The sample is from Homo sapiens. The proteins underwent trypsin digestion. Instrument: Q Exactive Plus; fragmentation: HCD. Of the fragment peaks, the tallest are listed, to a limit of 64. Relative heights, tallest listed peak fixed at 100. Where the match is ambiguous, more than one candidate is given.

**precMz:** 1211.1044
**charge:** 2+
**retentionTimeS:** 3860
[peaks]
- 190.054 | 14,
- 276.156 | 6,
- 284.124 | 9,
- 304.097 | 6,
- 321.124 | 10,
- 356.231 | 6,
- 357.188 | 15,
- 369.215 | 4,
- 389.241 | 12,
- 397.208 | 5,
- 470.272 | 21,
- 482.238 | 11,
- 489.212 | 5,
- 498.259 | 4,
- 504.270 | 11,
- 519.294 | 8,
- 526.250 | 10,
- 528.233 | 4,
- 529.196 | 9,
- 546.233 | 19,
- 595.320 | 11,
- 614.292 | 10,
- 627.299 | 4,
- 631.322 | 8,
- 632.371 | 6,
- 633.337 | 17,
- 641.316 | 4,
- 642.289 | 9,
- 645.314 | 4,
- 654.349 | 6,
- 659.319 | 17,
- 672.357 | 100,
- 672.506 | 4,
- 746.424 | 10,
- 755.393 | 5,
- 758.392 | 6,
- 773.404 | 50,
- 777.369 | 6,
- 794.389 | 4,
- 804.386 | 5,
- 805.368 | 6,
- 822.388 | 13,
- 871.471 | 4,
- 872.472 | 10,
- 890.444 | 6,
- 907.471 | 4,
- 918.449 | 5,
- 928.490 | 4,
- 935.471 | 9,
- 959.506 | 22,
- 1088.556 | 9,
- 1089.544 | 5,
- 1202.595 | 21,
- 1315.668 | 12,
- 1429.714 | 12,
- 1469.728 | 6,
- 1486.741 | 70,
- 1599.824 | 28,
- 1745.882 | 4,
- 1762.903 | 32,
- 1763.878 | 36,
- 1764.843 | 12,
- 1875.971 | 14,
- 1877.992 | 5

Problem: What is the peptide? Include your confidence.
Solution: [Acetyl]-M[Oxidation]NK[GG]LYIGNLNESVTPADLEK (confidence 0.99)

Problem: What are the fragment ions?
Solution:
b1 190.054
y2 276.156
int PAD 284.124
b2 304.097
int K[GG]L 356.231
int NK[GG] 357.188
int VTPA 369.215
y3 389.241
int PADL 397.208
int NK[GG]L 470.272
b3-CH4SO 482.238
y4 504.270
int K[GG]LY 519.294
int PADLE 526.250
b3 546.233
b4-CH4SO 595.320
a4 631.322
int NK[GG]LY 633.337
b4-NH3 642.289
y6-H2O 654.349
b4 659.319
y6 672.357
y7-H2O 755.393
y7 773.404
a5 794.389
b5 822.388
b6-CH4SO 871.471
y8 872.472
a6 907.471
b6-NH3 918.449
b7-CH4SO 928.490
b6 935.471
y9 959.506
y10 1088.556
y11 1202.595
y12 1315.668
y13 1429.714
y14-NH3 1469.728
y14 1486.741
y15 1599.824
y16 1762.903
y17 1875.971

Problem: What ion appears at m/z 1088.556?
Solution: Identity of m/z 1088.556: y10 - the last 10 residues (ESVTPADLEK), charge 1+.

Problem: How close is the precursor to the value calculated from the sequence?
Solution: Theoretical m/z 1211.1019; mass error +2.0 ppm.

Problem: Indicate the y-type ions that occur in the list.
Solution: y2, y3, y4, y6, y7, y8, y9, y10, y11, y12, y13, y14, y15, y16 and y17.

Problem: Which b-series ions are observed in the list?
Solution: b1, b2, b3, b4, b5 and b6.